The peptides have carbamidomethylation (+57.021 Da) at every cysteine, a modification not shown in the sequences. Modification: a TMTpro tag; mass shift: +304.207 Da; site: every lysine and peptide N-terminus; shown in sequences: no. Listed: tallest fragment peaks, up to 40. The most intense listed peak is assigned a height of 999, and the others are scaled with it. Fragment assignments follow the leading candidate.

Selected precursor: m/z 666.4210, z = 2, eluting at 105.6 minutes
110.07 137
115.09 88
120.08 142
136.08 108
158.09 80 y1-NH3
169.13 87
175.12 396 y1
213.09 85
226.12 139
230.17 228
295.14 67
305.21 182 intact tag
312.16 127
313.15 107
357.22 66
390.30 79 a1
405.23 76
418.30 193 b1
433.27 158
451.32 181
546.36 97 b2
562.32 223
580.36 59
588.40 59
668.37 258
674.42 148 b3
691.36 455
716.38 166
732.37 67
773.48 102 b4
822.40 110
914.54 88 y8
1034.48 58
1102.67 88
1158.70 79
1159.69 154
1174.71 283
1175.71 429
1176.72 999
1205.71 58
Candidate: LQQVLTGLR
How sure: 99%
Competing matches: none close
Chemical formula: C53[13C]7H107N15[15N]2O16
Monoisotopic mass: 1330.8257 Da
Precursor mass error: +1.3 ppm
Bonds covered: 5 of 8
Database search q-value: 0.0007
From protein: Tubulin-specific chaperone D (TBCD, Q9BTW9)
Position in protein: 791-799
Taxon: Homo sapiens
Residues the ladder does not order: L5-L8

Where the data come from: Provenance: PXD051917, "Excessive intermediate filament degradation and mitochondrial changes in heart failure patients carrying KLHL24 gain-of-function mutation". Sample species: Homo sapiens. Enzymatic digestion was performed using trypsin. Instrument: Orbitrap Exploris 480 (fragmentation by HCD).